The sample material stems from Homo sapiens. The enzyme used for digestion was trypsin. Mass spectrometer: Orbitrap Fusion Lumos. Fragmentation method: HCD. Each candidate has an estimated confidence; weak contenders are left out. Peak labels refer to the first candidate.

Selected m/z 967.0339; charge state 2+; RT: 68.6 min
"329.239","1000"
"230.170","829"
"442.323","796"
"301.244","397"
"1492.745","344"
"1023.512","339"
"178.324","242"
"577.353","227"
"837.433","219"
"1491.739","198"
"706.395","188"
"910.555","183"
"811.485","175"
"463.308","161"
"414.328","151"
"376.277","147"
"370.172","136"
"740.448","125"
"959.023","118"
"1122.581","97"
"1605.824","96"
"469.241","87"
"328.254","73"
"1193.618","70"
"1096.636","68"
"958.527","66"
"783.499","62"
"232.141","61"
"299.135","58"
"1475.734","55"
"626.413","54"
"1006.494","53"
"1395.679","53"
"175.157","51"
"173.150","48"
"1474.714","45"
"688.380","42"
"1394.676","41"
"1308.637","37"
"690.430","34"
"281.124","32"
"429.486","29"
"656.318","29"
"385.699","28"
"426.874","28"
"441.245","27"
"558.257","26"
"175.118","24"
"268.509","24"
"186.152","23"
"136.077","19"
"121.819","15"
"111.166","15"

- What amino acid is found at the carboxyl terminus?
  K, lysine.

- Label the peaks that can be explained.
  {"376.28": "y1", "463.31": "y2", "577.35": "y3", "706.40": "y4", "837.43": "y5", "1023.51": "y6", "1122.58": "y7", "1193.62": "y8", "1491.74": "y11", "329.24": "b1", "442.32": "b2", "626.41": "b4", "740.45": "b5", "811.49": "b6", "910.56": "b7", "1096.64": "b8", "688.38": "y4-H2O", "1006.49": "y6-NH3", "1474.71": "y11-NH3", "301.24": "a1", "414.33": "a2", "958.53": "precursor-NH3++", "281.12": "internal PSN-H2O", "299.14": "internal PSN", "370.17": "internal PSNA", "469.24": "internal PSNAV", "230.17": "intact tag", "959.02": "precursor-NH3++ 13C", "1492.75": "y11 13C"}

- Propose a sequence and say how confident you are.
  (tmt)-VLPSNAVWMENSK(tmt) (99%)

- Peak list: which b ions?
  b1, b2, b4, b5, b6, b7 and b8.

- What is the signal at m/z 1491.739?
  Peak at m/z 1491.739, assigned y11: the last 11 residues (PSNAVWMENSK), charge 1+.